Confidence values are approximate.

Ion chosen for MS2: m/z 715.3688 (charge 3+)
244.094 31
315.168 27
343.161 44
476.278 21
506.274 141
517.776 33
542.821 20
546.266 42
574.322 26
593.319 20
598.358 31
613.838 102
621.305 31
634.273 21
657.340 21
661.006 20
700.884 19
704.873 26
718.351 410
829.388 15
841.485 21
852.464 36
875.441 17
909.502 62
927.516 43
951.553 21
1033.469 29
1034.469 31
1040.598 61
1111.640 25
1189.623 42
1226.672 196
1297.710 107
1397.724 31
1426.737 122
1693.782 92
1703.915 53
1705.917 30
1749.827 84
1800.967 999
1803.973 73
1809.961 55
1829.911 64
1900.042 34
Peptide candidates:
#1 KEGLLGLESIADAEPDPYAR 99%
Mods: none; Molecular formula: C94H150N24O33; Theoretical neutral mass: 2143.0797 Da; Precursor mass error: +2.3 ppm; Matched intensity: 44%; Bonds covered: 10 of 19; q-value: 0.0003; Order not fixed by the main ion series: K1-G3, L4-G6, L7-S9, P17-R20
Peak identities: 506.274 is y4, 621.305 is y5, 718.351 is y6, 1033.469 is y9, 1829.911 is y17, 315.168 is b3, 598.358 is b6, 927.516 is b9, 1040.598 is b10, 1111.640 is b11, 1226.672 is b12, 613.838 is b12 2+, 1297.710 is b13, 1426.737 is b14, 829.388 is y7-H2O, 909.502 is b9-H2O, 704.873 is b14-H2O 2+, 1034.469 is y9 isotope

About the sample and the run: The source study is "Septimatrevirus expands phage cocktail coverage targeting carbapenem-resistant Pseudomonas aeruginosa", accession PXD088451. Cleaved with trypsin. Recorded on timsTOF HT.